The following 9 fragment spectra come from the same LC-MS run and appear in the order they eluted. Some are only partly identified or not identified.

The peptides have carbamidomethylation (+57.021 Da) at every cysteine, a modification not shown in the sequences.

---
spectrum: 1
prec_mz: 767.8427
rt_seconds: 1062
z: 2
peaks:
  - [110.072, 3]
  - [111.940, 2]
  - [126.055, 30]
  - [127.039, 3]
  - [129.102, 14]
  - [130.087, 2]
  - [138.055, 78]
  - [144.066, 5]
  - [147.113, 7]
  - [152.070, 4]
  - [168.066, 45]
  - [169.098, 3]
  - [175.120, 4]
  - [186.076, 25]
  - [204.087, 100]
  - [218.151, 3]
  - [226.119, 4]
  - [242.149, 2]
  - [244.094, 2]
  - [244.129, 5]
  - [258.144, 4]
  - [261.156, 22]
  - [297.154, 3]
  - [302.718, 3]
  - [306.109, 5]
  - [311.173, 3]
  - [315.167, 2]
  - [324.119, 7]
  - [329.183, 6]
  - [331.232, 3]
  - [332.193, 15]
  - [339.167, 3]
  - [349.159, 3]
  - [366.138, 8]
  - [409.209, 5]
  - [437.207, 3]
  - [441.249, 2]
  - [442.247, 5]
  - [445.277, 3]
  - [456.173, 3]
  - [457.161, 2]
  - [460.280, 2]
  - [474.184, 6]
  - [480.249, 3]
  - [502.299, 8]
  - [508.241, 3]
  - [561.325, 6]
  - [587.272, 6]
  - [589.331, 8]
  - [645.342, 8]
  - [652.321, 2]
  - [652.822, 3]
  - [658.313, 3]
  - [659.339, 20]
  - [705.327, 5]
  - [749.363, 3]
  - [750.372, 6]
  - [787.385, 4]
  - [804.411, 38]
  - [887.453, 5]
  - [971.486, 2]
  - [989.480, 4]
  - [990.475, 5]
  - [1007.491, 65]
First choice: N(HexNAc2Hex2)ETEIAK
Certainty: highly likely, 90%
Modifications: an N-glycan of composition HexNAc2Hex2 on N1; Molecular formula: C61H103N11O34; Matched intensity: 64%
Matched peaks:
129.102  y1-18
130.087  y1-17
138.055  ox HexNAc fragment
144.066  ox HexNAc fragment
147.113  y1
168.066  ox HexNAc-2H2O
186.076  ox HexNAc-H2O
204.087  ox HexNAc
218.151  y2
244.094  b2
331.232  y3
366.138  ox HexHexNAc
456.173  b4-18
457.161  b4-17
460.280  y4
474.184  b4
561.325  y5
587.272  b5
658.313  b6
804.411  Y0
1007.491  Y1

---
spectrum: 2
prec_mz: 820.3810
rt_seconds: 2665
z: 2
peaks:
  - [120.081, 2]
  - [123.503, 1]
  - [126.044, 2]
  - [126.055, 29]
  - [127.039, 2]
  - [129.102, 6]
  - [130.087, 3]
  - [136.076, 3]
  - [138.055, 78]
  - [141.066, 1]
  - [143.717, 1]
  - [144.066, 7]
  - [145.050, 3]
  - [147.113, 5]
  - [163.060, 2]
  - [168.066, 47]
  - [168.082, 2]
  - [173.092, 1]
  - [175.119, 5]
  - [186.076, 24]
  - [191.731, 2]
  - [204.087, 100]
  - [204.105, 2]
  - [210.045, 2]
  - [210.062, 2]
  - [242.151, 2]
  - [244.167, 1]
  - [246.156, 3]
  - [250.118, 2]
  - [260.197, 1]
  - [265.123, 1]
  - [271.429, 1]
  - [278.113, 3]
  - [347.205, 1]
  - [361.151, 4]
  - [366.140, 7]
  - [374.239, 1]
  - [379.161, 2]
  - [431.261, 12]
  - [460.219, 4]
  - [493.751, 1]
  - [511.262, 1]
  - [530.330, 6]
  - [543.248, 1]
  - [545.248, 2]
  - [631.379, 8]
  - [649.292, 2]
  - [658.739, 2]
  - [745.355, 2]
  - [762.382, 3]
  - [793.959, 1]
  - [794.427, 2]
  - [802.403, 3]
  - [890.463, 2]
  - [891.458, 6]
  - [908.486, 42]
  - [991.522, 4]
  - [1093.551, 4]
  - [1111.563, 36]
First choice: N(HexNAc2Hex2)YTVGNIK isolated at M+1
Certainty: highly likely, 90%
Modifications: an N-glycan of composition HexNAc2Hex2 on N1; Molecular formula: C68H111N13O33; Matched intensity: 80%
Matched peaks:
129.102  y1-18
130.087  y1-17
136.076  Imm-Y
138.055  ox HexNAc fragment
144.066  ox HexNAc fragment
147.113  y1
168.066  ox HexNAc-2H2O
186.076  ox HexNAc-H2O
204.087  ox HexNAc
250.118  a2
260.197  y2
278.113  b2
361.151  b3-18
366.140  ox HexHexNAc
374.239  y3
379.161  b3
431.261  y4
460.219  b4-18
530.330  y5
631.379  y6
649.292  b6
745.355  b7-17
762.382  b7
908.486  Y0
1111.563  Y1

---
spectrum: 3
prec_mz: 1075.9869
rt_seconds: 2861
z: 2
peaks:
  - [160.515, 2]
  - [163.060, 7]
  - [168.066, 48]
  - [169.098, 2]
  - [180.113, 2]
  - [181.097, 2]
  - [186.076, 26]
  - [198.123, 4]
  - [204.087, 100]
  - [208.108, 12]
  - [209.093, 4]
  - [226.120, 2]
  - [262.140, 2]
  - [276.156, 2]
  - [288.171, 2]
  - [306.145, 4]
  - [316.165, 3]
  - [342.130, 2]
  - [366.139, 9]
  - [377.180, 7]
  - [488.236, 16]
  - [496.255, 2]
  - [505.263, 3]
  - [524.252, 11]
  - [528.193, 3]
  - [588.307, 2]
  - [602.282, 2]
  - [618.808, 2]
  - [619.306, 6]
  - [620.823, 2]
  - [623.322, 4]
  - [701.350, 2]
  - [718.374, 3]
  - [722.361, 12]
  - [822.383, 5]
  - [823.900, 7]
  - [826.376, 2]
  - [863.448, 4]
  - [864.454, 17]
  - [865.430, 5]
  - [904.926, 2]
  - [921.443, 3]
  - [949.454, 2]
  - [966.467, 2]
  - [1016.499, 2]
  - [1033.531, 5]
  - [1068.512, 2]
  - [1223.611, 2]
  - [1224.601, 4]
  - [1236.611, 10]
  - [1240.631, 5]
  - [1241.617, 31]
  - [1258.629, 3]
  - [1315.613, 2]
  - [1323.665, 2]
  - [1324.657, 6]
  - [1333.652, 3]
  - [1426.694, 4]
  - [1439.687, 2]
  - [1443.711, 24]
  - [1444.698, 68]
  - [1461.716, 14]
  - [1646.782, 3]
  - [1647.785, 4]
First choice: no reliable match

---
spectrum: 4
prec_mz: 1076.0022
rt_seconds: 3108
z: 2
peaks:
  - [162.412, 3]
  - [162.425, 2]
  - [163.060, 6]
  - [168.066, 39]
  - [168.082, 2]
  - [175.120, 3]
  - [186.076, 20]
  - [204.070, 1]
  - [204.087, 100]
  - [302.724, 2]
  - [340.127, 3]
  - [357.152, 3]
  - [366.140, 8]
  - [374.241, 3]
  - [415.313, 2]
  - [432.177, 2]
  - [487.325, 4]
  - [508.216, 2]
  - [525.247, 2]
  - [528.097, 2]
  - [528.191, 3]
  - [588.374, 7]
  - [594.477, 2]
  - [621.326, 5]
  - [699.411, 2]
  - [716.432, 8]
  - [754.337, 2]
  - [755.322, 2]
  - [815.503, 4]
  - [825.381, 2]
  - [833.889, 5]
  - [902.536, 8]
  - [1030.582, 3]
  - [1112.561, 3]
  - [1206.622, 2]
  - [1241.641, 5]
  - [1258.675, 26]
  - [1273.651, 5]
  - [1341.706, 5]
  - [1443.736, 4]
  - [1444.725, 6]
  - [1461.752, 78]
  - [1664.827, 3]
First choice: NN(HexNAc2Hex3)QSVQTLNIK
Certainty: highly likely, 90%
Modifications: an N-glycan of composition HexNAc2Hex3 on N2; Molecular formula: C86H147N19O44; Matched intensity: 83%
Matched peaks:
168.066  ox HexNAc-2H2O
186.076  ox HexNAc-H2O
204.087  ox HexNAc
340.127  b3-17
357.152  b3
366.140  ox HexHexNAc
374.241  y3
487.325  y4
525.247  b5-18
528.191  ox Hex2HexNAc
588.374  y5
699.411  y6-17
716.432  y6
754.337  b7-18
755.322  b7-17
815.503  y7
902.536  y8
1030.582  y9
1112.561  b10
1258.675  Y0
1461.752  Y1
1664.827  Y2

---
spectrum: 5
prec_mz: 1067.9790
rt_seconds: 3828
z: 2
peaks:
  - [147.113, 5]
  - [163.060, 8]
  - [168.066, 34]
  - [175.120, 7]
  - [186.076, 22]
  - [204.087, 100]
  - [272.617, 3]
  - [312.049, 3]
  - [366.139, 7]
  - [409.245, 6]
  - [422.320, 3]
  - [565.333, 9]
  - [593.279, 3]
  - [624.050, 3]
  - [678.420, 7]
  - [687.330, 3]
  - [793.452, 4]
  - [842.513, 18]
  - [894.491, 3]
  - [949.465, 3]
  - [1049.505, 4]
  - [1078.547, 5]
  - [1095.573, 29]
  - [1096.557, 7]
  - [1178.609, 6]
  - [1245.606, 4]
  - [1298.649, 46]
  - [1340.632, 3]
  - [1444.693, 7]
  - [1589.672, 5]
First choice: N(HexNAc2Hex3Fuc1)STDIGVYVK isolated at M+1
Certainty: highly likely, 90%
Modifications: an N-glycan of composition HexNAc2Hex3Fuc1 on N1; Molecular formula: C88H144N14O46; Matched intensity: 78%
Matched peaks:
147.113  y1
168.066  ox HexNAc-2H2O
186.076  ox HexNAc-H2O
204.087  ox HexNAc
366.139  ox HexHexNAc
409.245  y3
565.333  y5
678.420  y6
687.330  b7
793.452  y7
894.491  y8
949.465  b9
1095.573  Y0
1298.649  Y1
1444.693  Y1+Fuc

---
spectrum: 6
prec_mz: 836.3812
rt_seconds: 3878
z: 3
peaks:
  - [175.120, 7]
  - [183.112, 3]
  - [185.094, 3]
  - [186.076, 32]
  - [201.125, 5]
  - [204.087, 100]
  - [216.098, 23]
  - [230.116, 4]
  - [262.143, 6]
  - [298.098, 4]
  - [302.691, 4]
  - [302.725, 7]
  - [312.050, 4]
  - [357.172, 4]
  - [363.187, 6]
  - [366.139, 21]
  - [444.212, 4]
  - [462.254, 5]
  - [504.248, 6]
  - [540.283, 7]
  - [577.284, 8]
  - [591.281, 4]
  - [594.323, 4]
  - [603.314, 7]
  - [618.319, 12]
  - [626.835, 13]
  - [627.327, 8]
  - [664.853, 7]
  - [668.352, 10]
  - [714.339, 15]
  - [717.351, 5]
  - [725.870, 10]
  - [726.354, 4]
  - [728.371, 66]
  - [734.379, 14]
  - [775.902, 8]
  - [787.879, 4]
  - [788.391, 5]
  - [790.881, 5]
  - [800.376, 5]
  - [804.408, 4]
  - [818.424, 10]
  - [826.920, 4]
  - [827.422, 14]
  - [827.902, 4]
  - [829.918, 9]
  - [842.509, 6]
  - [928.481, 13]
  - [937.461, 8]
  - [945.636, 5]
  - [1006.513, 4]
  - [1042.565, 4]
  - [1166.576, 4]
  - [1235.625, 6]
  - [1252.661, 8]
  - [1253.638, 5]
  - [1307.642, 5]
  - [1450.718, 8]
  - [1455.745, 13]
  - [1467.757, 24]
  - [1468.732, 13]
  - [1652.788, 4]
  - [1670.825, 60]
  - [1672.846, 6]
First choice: TNPNLTLHDVTDK carrying about 1038 Da of N-glycan of unsettled composition, taking the precursor as the M+1 isotope peak
Certainty: highly likely, 90%
Matched peaks:
183.112  internal VT-18
186.076  ox HexNAc-H2O
201.125  internal VT
204.087  ox HexNAc
216.098  b2
262.143  y2
363.187  y3
366.139  ox HexHexNAc
462.254  y4
540.283  b5
577.284  y5
618.319  y11-17^2
626.835  y11^2
714.339  y6
734.379  Y0^2
827.422  y7
928.481  y8
937.461  Y2^2
1006.513  b9
1235.625  y11-17
1252.661  y11
1467.757  Y0
1670.825  Y1

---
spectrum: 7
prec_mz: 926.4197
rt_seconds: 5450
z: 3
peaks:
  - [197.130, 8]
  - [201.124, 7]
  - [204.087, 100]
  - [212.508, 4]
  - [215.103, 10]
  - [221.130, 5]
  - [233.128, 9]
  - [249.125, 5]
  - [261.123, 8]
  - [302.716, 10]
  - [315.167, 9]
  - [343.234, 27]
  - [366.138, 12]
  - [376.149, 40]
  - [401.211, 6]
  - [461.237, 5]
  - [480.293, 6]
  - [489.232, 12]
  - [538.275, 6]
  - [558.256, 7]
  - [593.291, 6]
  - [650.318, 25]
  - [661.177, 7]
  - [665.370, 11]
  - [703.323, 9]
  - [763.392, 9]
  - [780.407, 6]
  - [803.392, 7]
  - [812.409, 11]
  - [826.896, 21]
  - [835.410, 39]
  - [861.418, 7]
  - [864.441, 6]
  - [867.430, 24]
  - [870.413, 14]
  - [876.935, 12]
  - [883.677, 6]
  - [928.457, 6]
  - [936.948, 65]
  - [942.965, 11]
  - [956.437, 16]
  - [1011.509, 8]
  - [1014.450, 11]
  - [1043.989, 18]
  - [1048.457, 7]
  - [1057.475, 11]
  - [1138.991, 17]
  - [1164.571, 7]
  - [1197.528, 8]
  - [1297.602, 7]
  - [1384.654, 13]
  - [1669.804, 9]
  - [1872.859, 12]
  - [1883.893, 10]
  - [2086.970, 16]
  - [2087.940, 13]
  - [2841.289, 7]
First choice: DVPYDISN(HexNAc2Hex3)ISDANHPVK isolated at M+1
Certainty: highly likely, 90%
Modifications: an N-glycan of composition HexNAc2Hex3 on N8; Molecular formula: C116H182N24O54; Matched intensity: 53%
Matched peaks:
197.130  internal VP
201.124  internal IS
204.087  ox HexNAc
215.103  b2
233.128  internal PY-28
261.123  internal PY
315.167  internal ISN
343.234  y3
366.138  ox HexHexNAc
376.149  internal PYD
480.293  y4
489.232  internal PYDI
665.370  y6
703.323  b6
780.407  y7
826.896  y15-17^2
835.410  y15^2
867.430  y8
1043.989  Y1^2
1164.571  y11-17
1669.804  y15
1883.893  Y0
2086.970  Y1

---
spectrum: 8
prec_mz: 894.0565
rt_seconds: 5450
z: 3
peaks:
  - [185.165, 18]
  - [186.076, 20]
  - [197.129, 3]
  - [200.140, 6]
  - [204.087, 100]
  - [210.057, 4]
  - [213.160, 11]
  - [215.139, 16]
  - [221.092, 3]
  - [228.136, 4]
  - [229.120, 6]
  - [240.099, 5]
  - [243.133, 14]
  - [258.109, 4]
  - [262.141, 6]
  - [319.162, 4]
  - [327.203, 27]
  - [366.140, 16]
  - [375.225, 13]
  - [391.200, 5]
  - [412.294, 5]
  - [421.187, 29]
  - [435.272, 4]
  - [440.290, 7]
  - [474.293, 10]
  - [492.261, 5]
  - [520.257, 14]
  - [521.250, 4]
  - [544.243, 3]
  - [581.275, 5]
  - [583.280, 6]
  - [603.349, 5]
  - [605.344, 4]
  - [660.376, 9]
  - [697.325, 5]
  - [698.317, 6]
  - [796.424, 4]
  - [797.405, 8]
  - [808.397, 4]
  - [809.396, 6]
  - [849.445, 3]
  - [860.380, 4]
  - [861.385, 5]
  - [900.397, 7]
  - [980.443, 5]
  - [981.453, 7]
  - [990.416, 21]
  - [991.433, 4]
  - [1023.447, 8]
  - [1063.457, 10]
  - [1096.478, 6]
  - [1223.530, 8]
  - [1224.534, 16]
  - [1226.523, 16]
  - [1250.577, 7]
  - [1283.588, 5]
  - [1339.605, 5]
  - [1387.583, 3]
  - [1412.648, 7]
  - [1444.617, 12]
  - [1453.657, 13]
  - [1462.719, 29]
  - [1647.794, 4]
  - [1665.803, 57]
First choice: IVNLYYN(HexNAc2Hex5)YTGDK isolated at M+1
Certainty: highly likely, 90%
Modifications: an N-glycan of composition HexNAc2Hex5 on N7; Molecular formula: C114H175N17O56; Matched intensity: 51%
Matched peaks:
185.165  a2
186.076  ox HexNAc-H2O
200.140  internal NL-28
204.087  ox HexNAc
213.160  b2
228.136  internal NL
262.141  y2
319.162  y3
327.203  b3
366.140  ox HexHexNAc
391.200  internal NLY
412.294  a4
440.290  b4
583.280  y5
603.349  b5
697.325  y6
860.380  y7
861.385  y7 isotope
1023.447  y8
1250.577  y10
1462.719  Y0
1665.803  Y1

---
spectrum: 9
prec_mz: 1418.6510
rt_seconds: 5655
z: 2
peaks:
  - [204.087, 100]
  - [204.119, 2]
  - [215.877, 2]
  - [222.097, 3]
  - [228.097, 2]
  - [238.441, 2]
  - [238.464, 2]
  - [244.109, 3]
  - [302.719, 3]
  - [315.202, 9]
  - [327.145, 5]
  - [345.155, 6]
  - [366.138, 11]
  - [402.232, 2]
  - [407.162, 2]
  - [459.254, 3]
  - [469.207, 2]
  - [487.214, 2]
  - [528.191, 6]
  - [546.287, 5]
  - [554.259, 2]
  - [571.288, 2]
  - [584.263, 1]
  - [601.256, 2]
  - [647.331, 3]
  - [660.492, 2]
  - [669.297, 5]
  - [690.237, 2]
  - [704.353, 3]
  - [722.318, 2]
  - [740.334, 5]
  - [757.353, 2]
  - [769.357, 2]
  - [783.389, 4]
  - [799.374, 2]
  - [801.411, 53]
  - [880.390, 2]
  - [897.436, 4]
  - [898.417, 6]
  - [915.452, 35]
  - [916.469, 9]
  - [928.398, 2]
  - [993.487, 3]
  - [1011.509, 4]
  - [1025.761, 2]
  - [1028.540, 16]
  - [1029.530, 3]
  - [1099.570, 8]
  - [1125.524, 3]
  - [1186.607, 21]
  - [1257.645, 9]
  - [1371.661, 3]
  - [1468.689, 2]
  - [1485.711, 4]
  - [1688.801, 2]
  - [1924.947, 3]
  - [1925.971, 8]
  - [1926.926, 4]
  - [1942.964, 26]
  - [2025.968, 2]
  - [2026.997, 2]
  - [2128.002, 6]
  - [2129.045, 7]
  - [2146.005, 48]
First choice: GWTLNN(HexNAc2Hex3)ASAINPGTSGSPAK isolated at M+1
Certainty: highly likely, 90%
Modifications: an N-glycan of composition HexNAc2Hex3 on N6; Molecular formula: C117H187N27O54; Matched intensity: 82%
Matched peaks:
204.087  ox HexNAc
244.109  b2
315.202  y3
327.145  b3-18
345.155  b3
366.138  ox HexHexNAc
402.232  y4
459.254  y5
487.214  internal PGTSGS
528.191  ox Hex2HexNAc
546.287  y6
647.331  y7
669.297  b6-17
704.353  y8
740.334  b7-17
757.353  b7
783.389  y9-18
801.411  y9
897.436  b9-18
898.417  b9-17
915.452  y10
1011.509  b10-17
1028.540  y11
1099.570  y12
1125.524  b11-17
1186.607  y13
1257.645  y14
1371.661  y15
1468.689  y16-17
1485.711  y16
1942.964  Y0
2146.005  Y1

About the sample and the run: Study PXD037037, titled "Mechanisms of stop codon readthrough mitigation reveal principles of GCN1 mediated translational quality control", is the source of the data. The study's record names Caenorhabditis elegans and Homo sapiens. Digested with trypsin. Fragmentation was carried out by HCD, with Q Exactive HF as the instrument.